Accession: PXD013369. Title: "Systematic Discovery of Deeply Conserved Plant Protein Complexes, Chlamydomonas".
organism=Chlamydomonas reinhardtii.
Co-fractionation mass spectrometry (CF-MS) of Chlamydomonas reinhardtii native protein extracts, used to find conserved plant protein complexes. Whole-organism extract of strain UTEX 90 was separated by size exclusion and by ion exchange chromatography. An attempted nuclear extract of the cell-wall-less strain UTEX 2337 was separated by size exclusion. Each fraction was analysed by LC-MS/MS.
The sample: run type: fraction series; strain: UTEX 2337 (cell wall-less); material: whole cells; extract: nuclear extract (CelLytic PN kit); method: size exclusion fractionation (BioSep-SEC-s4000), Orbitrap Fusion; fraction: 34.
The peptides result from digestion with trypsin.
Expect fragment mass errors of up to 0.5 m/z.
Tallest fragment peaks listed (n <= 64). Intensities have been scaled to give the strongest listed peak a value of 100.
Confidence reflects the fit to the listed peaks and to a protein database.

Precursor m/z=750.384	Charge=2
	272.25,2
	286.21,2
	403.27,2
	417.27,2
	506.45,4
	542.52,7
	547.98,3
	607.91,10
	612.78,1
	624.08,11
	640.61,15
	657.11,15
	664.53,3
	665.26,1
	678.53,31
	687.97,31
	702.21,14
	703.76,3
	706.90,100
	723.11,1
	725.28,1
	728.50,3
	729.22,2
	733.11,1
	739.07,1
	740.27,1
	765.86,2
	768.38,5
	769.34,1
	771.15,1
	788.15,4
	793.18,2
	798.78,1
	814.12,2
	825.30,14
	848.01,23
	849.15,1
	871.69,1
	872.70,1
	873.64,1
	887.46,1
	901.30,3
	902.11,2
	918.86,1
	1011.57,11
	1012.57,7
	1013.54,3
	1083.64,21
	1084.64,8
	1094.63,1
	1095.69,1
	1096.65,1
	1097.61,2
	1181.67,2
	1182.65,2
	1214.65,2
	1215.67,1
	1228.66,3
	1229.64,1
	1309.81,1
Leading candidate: TAIMPVNQELMPR
Reliability: high
Runners-up: none
PTMs: none; Intensity explained: 17%; Cleavages seen: 5 of 12; From protein: RRM domain-containing protein (CHLRE_10g439700v5, A8IIL8); Protein positions: 270-282
Identified fragments:
1083.64  y9
607.91  y10 2+
1084.64  y9 M+1
542.52  y9 2+
664.53  y11 2+
1228.66  b11
286.21  b3
403.27  y3
1097.61  b10
1214.65  y10
272.25  y2
417.27  b4
1215.67  y10 M+1
1229.64  b11 M+1